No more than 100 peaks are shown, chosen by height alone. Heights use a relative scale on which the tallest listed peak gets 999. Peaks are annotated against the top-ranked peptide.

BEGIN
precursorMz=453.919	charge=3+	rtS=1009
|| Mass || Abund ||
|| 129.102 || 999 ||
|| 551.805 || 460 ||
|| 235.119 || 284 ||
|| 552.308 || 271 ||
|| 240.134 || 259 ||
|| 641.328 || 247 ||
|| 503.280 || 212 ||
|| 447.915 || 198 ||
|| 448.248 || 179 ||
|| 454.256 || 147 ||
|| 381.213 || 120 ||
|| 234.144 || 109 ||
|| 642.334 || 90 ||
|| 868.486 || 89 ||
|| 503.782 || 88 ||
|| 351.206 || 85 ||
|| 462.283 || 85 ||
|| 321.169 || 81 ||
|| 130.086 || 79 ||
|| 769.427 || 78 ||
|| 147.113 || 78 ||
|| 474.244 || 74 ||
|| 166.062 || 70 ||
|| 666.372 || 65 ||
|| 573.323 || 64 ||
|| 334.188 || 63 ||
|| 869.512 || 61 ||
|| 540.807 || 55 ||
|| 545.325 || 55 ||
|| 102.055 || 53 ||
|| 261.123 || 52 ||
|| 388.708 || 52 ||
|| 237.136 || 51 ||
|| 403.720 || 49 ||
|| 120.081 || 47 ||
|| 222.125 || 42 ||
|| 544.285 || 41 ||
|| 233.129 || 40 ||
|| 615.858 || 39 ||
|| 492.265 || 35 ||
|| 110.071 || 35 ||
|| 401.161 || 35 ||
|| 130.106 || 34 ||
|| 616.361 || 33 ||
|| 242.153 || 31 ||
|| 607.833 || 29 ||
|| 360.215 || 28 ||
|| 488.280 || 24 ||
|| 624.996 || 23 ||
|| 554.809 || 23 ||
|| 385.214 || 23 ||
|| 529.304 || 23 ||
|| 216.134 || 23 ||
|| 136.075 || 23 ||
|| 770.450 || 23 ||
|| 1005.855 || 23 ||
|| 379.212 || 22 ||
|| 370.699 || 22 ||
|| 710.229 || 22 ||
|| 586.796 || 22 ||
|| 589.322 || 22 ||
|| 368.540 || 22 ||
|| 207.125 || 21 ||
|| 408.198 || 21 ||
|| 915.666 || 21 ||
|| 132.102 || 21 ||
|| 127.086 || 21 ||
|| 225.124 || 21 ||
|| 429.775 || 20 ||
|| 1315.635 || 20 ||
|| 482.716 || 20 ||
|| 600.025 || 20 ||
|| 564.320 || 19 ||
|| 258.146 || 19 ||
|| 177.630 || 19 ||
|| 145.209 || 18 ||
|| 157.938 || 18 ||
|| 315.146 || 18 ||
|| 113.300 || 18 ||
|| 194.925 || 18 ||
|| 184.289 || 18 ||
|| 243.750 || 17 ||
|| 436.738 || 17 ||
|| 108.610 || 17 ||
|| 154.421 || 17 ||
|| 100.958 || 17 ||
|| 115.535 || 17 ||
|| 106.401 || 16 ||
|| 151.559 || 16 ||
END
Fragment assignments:
- a1, 102.055
- immonium H, 110.071
- immonium F, 120.081
- y1-H2O, 129.102
- y1-NH3, 130.086
- y1-H2O 13C, 130.106
- immonium Y, 136.075
- y1, 147.113
- internal PH-CO, 207.125
- y2-H2O, 216.134
- internal PY-CO, 233.129
- y2, 234.144
- internal PH, 235.119
- internal HV, 237.136
- b2-H2O, 240.134
- b2, 258.146
- internal PY, 261.123
- y5 2+, 321.169
- internal PHV, 334.188
- b6-H2O 2+, 351.206
- b6 2+, 360.215
- y3, 381.213
- y6 2+, 385.214
- precursor-H2O 3+, 447.915
- precursor-H2O 3+ 13C, 448.248
- internal KPHV, 462.283
- b4-H2O, 474.244
- b4, 492.265
- y8 2+, 503.280
- y8 2+ 13C, 503.782
- y4, 544.285
- y9 2+, 551.805
- y9 2+ 13C, 552.308
- b9-H2O 2+, 554.809
- b5-H2O, 573.323
- y10 2+, 615.858
- y10 2+ 13C, 616.361
- y5, 641.328
- y5 13C, 642.334
- y6, 769.427
- y7, 868.486
Call: EKPHVKPYFSK
Confidence in the match: 99%
Elemental formula: C65H98N16O16
Source protein: Myosin light chain kinase, smooth muscle (MYLK, Q15746)
Protein positions: 1803-1813
Measured neutral mass: 1358.735 Da
Stretches of unproven order: none

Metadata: Origin (species): Homo sapiens. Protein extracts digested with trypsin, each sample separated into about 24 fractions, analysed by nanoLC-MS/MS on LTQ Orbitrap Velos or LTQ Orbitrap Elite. MS/MS fragmentation: HCD.